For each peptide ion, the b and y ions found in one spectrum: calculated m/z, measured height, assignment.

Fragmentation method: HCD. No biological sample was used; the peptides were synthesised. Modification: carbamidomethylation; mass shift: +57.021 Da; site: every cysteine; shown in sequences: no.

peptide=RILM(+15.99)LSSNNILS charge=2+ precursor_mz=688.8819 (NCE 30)
MZ=106.05|INT=9 = y1
MZ=219.13|INT=312 = y2
MZ=270.19|INT=28 = b2
MZ=332.22|INT=8 = y3
MZ=365.72|INT=85 = b6++
MZ=383.28|INT=69 = b3
MZ=409.23|INT=4 = b7++
MZ=466.26|INT=44 = b8++
MZ=523.28|INT=1000 = b9++
MZ=530.31|INT=132 = b4
MZ=579.82|INT=660 = b10++
MZ=636.36|INT=13 = b11++
MZ=643.40|INT=188 = b5
MZ=730.43|INT=160 = b6
MZ=817.46|INT=81 = b7
MZ=931.50|INT=128 = b8
MZ=1045.55|INT=802 = b9
MZ=1158.63|INT=401 = b10

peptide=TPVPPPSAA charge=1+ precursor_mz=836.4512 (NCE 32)
MZ=199.11|INT=20 = b2
MZ=298.18|INT=28 = b3
MZ=345.18|INT=96 = y4
MZ=395.23|INT=77 = b4
MZ=442.23|INT=478 = y5
MZ=539.28|INT=1000 = y6
MZ=638.35|INT=31 = y7

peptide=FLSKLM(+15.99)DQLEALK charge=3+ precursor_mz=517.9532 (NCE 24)
MZ=147.11|INT=24 = y1
MZ=260.20|INT=12 = y2
MZ=261.16|INT=115 = b2
MZ=331.23|INT=14 = y3
MZ=460.28|INT=18 = y4
MZ=482.24|INT=3 = y8++
MZ=490.25|INT=11 = b8++
MZ=538.79|INT=3 = y9++
MZ=573.36|INT=27 = y5
MZ=602.83|INT=27 = y10++
MZ=611.31|INT=3 = b10++
MZ=646.35|INT=1000 = y11++
MZ=701.42|INT=21 = y6
MZ=702.89|INT=243 = y12++
MZ=816.45|INT=16 = y7
MZ=963.48|INT=12 = y8
MZ=979.49|INT=3 = b8
MZ=1076.57|INT=20 = y9

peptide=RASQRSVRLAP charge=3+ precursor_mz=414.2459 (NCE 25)
MZ=116.07|INT=1000 = y1
MZ=187.11|INT=215 = y2
MZ=228.15|INT=59 = b2
MZ=300.17|INT=438 = b5++
MZ=343.69|INT=122 = b6++
MZ=443.24|INT=69 = b4
MZ=471.27|INT=77 = b8++
MZ=507.30|INT=187 = y9++
MZ=542.81|INT=454 = y10++
MZ=642.39|INT=422 = y6

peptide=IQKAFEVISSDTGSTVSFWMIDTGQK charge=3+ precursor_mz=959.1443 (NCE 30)
MZ=147.11|INT=115 = y1
MZ=242.15|INT=295 = b2
MZ=275.17|INT=48 = y2
MZ=332.19|INT=159 = y3
MZ=433.24|INT=526 = y4
MZ=441.28|INT=124 = b4
MZ=548.27|INT=594 = y5
MZ=660.35|INT=61 = b12++
MZ=661.35|INT=497 = y6
MZ=717.39|INT=200 = b6
MZ=792.39|INT=707 = y7
MZ=816.46|INT=279 = b7
MZ=929.55|INT=337 = b8
MZ=978.47|INT=797 = y8
MZ=1016.58|INT=57 = b9
MZ=1125.54|INT=456 = y9
MZ=1212.57|INT=1000 = y10
MZ=1311.64|INT=198 = y11
MZ=1556.74|INT=65 = y14

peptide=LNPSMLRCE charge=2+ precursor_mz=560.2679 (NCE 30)
MZ=148.06|INT=9 = y1
MZ=228.13|INT=277 = b2
MZ=308.09|INT=34 = y2
MZ=325.19|INT=3 = b3
MZ=354.66|INT=5 = y5++
MZ=398.18|INT=3 = y6++
MZ=412.22|INT=4 = b4
MZ=446.70|INT=1000 = y7++
MZ=464.19|INT=84 = y3
MZ=503.73|INT=18 = y8++
MZ=577.28|INT=149 = y4
MZ=656.34|INT=2 = b6
MZ=708.32|INT=226 = y5
MZ=795.35|INT=353 = y6
MZ=812.44|INT=7 = b7
MZ=892.40|INT=959 = y7
MZ=1006.44|INT=36 = y8

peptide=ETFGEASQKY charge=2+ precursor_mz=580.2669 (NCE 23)
MZ=182.08|INT=479 = y1
MZ=231.10|INT=354 = b2
MZ=310.18|INT=439 = y2
MZ=363.18|INT=5 = y6++
MZ=378.17|INT=45 = b3
MZ=391.69|INT=27 = y7++
MZ=435.19|INT=42 = b4
MZ=438.23|INT=134 = y3
MZ=465.22|INT=738 = y8++
MZ=489.73|INT=91 = b9++
MZ=515.75|INT=96 = y9++
MZ=525.27|INT=646 = y4
MZ=564.23|INT=95 = b5
MZ=596.30|INT=1000 = y5
MZ=635.27|INT=76 = b6
MZ=722.30|INT=30 = b7
MZ=725.35|INT=241 = y6
MZ=782.37|INT=833 = y7
MZ=929.44|INT=669 = y8
MZ=978.45|INT=144 = b9
MZ=1030.48|INT=35 = y9

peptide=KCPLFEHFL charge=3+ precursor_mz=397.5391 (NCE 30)
MZ=132.10|INT=1000 = y1
MZ=279.17|INT=137 = y2
MZ=289.13|INT=528 = b2
MZ=346.67|INT=184 = y5++
MZ=386.19|INT=802 = b3
MZ=416.23|INT=466 = y3
MZ=456.72|INT=71 = b7++
MZ=499.27|INT=570 = b4
MZ=545.27|INT=462 = y4
MZ=692.34|INT=384 = y5
MZ=775.38|INT=58 = b6

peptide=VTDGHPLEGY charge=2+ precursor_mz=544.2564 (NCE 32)
MZ=182.08|INT=724 = y1
MZ=201.12|INT=542 = b2
MZ=239.10|INT=463 = y2
MZ=368.15|INT=101 = y3
MZ=510.23|INT=230 = b5
MZ=578.28|INT=1000 = y5
MZ=715.34|INT=76 = y6
MZ=720.37|INT=135 = b7
MZ=772.36|INT=223 = y7
MZ=849.41|INT=223 = b8
MZ=887.39|INT=873 = y8
MZ=906.43|INT=161 = b9
MZ=988.44|INT=985 = y9

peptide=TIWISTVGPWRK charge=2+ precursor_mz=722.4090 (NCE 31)
MZ=147.11|INT=25 = y1
MZ=215.14|INT=196 = b2
MZ=303.21|INT=19 = y2
MZ=401.22|INT=372 = b3
MZ=465.76|INT=64 = y8++
MZ=514.30|INT=76 = b4
MZ=522.30|INT=64 = y9++
MZ=586.35|INT=110 = y4
MZ=601.33|INT=18 = b5
MZ=615.34|INT=440 = y10++
MZ=643.37|INT=434 = y5
MZ=671.89|INT=29 = y11++
MZ=742.44|INT=150 = y6
MZ=843.48|INT=208 = y7
MZ=930.52|INT=1000 = y8
MZ=1043.60|INT=419 = y9
MZ=1229.68|INT=372 = y10
MZ=1297.71|INT=7 = b11

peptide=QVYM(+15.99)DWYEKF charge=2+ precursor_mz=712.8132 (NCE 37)
MZ=166.09|INT=251 = y1
MZ=228.13|INT=244 = b2
MZ=294.18|INT=1000 = y2
MZ=391.20|INT=83 = b3
MZ=423.22|INT=279 = y3
MZ=538.23|INT=17 = b4
MZ=586.29|INT=255 = y4
MZ=653.26|INT=26 = b5
MZ=772.37|INT=147 = y5
MZ=887.39|INT=111 = y6
MZ=1034.43|INT=60 = y7
MZ=1197.49|INT=50 = y8

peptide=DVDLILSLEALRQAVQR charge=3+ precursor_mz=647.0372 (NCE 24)
MZ=175.12|INT=5 = y1
MZ=215.10|INT=242 = b2
MZ=303.18|INT=1 = y2
MZ=330.13|INT=277 = b3
MZ=379.23|INT=13 = y6++
MZ=402.25|INT=5 = y3
MZ=435.77|INT=17 = y7++
MZ=443.21|INT=258 = b4
MZ=471.29|INT=24 = y8++
MZ=473.28|INT=2 = y4
MZ=535.81|INT=53 = y9++
MZ=556.30|INT=161 = b5
MZ=592.35|INT=81 = y10++
MZ=601.34|INT=15 = y5
MZ=635.86|INT=359 = y11++
MZ=669.38|INT=47 = b6
MZ=669.89|INT=4 = b12++
MZ=692.41|INT=902 = y12++
MZ=748.95|INT=601 = y13++
MZ=756.41|INT=13 = b7
MZ=769.43|INT=2 = b14++
MZ=805.49|INT=198 = y14++
MZ=863.00|INT=1000 = y15++
MZ=869.50|INT=1 = b8
MZ=998.54|INT=4 = b9
MZ=1069.58|INT=2 = b10
MZ=1182.66|INT=1 = b11